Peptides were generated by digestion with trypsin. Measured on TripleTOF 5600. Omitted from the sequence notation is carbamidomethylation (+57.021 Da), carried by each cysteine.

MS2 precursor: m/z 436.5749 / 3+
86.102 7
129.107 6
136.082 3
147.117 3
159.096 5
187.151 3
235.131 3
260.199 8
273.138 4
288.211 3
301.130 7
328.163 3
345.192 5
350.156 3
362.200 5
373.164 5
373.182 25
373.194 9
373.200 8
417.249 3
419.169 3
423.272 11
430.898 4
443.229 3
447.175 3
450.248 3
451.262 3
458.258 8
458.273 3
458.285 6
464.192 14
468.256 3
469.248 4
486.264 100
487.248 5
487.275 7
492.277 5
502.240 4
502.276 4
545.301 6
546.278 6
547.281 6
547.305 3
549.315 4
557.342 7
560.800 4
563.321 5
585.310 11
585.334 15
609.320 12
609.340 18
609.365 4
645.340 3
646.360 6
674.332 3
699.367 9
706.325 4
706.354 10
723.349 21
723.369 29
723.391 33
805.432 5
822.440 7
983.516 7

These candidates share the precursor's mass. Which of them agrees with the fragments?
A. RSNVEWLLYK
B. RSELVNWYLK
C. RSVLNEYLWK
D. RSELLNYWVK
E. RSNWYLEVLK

B; RSELVNWYLK. Matches among the b and y ions: 1 for A, 10 for B, 2 for C, 3 for D and 1 for E.

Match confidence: 99%
Fragment annotation:
y2 260.199
y4 609.340
y5 723.391
y5++ 362.200
y6 822.440
b3 373.182
b4 486.264
b5 585.334
b6 699.367
b7++ 443.229
y5-NH3 706.354
y6-NH3 805.432
b4-H2O 468.256
b4-NH3 469.248
a3 345.192
a4 458.273
a5 557.342
parent-NH3+++ 430.898
internal NW 301.130
internal NWY 464.192